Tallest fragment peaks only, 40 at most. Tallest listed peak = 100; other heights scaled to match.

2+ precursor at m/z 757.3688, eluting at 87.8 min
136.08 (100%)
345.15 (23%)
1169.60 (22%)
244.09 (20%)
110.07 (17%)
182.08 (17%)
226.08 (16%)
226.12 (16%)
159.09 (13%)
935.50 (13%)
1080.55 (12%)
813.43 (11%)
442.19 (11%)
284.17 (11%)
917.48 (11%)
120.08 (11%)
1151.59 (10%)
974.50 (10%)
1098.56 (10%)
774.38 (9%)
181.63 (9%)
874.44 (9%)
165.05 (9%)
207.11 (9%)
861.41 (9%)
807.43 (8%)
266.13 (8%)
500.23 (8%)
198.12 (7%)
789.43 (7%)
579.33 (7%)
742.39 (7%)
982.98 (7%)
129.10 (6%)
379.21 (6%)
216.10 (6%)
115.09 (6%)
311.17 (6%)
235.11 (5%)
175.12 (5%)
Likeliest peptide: ENISLLHQYAYY - 99%
Molecular formula: C71H100N16O21
Error: -1.2 ppm
Cleavages seen: 6 of 11
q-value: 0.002
Termini: one end was not made by the enzyme
Residues the ladder does not order: E1-N2, I3-H7
Fragment matches:
mz,ion
110.07,imm(H)
136.08,imm(Y)
182.08,y1
207.11,int. YA-CO
216.10,a2
226.08,b2-H2O
235.11,int. YA
244.09,b2
266.13,int. HQ
345.15,y2
379.21,int. LHQ
500.23,int. HQYA
789.43,b7-H2O
807.43,b7
917.48,b8-H2O
935.50,b8
1080.55,b9-H2O
1098.56,b9
1151.59,b10-H2O
1169.60,b10

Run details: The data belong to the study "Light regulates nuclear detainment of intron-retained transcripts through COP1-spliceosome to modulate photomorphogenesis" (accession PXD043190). The origin of the sample is Arabidopsis thaliana. Experimental condition: genotype: DCS3 overexpression (HA tag); treatment: immunoprecipitation bait DCS3 (HA tag). Proteolysis was carried out with trypsin. Acquired on Orbitrap Fusion with HCD.